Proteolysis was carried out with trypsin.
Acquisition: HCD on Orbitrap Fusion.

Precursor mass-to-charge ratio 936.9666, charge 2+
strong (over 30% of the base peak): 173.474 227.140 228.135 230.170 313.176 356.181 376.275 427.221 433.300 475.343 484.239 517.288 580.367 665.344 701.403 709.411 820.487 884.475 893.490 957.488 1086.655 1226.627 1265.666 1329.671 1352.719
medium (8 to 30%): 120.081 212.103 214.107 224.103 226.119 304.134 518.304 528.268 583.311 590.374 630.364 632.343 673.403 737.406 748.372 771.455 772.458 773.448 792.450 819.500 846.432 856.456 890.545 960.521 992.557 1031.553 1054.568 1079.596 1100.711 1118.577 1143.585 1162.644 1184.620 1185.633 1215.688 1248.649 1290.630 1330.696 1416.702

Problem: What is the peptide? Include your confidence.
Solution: (+42.01)-ALEAGVM(+15.99)SVTM(+15.99)EFGK(+229.16)
ID confidence: confident

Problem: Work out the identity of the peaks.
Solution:
immonium F	120.081
b2	227.140
int(AGV)	228.135
cleaved tag	230.170
int(GVM(+15.99))	304.134
b3	356.181
y1	376.275
b4	427.221
y2	433.300
b5	484.239
y3	580.367
b6	583.311
y4	709.411
y5-CH4SO	792.450
y5	856.456
y6-CH4SO	893.490
y6	957.488
y8-CH4SO	1079.596
y8	1143.585
y9-CH4SO	1226.627
y9	1290.630